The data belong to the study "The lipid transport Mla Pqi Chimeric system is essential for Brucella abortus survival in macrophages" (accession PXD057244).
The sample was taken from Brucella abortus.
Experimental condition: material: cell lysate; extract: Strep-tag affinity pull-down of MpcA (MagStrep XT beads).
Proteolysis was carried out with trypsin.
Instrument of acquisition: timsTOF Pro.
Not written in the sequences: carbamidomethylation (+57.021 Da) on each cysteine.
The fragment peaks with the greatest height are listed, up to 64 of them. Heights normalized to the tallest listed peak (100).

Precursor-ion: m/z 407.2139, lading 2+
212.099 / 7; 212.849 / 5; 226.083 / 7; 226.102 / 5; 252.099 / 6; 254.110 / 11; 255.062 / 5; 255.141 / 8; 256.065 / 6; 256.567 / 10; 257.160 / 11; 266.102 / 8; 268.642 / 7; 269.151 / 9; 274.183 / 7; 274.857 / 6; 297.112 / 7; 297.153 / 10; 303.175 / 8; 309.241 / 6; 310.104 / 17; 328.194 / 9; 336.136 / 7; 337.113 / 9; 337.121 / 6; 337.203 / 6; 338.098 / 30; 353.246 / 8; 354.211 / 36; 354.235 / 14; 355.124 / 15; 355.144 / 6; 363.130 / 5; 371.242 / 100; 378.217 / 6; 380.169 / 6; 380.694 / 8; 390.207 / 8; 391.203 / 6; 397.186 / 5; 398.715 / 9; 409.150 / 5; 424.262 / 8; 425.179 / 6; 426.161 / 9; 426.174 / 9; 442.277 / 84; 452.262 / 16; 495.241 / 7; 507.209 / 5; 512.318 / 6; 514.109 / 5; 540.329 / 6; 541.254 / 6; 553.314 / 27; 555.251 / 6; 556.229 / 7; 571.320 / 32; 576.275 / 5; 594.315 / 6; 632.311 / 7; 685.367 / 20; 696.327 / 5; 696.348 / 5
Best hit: QNEAPVR [very high]
Modified residues: none
Theoretical neutral mass: 812.4141 Da
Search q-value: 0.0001
Source protein: Thioredoxin (trx-2, Q579B4)
Location: 222-228
Species: Brucella abortus
Observed mass: 812.413 Da
Peak assignments: 371.24: y3+; 442.28: y4+; 354.21: y3-NH3+; 571.32: y5+; 553.31: y5-H2O+; 685.37: y6+; 355.12: b3-NH3+; 257.16: y2-NH3+; 426.16: b4-NH3+; 226.08: b2-NH3+; 274.18: y2+; 425.18: b4-H2O+